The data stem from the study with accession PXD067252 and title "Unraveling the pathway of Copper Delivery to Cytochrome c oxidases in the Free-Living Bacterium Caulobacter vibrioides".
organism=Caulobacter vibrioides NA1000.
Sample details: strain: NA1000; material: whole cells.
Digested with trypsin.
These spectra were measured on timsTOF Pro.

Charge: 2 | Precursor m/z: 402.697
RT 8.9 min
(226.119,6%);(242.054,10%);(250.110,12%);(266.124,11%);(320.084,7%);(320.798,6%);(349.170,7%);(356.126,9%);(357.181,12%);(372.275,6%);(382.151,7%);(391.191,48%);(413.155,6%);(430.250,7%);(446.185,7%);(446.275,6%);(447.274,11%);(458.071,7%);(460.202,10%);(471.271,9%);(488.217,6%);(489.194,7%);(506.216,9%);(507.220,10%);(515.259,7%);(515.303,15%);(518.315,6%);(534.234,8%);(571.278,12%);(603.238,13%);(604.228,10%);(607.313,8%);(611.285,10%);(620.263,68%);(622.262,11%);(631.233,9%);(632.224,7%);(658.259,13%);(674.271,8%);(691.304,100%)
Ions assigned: 391.19 [y_3+]; 506.22 [y_4+]; 620.26 [y_5+]; 691.30 [y_6+]; 488.22 [y_4-H2O+]; 489.19 [y_4-NH3+]; 603.24 [y_5-NH3+]; 674.27 [y_6-NH3+]
Likeliest peptide: LANDSER
Confidence: 98%
Modifications: none
Formula: C31H53N11O14
Calculated mass: 803.3773 Da
From protein: PAS-containing EAL phosphodiesterase (CCNA_01140, A0A0H3C782)
Position in protein: 348-354
Species: Caulobacter vibrioides
Measured neutral mass: 803.379 Da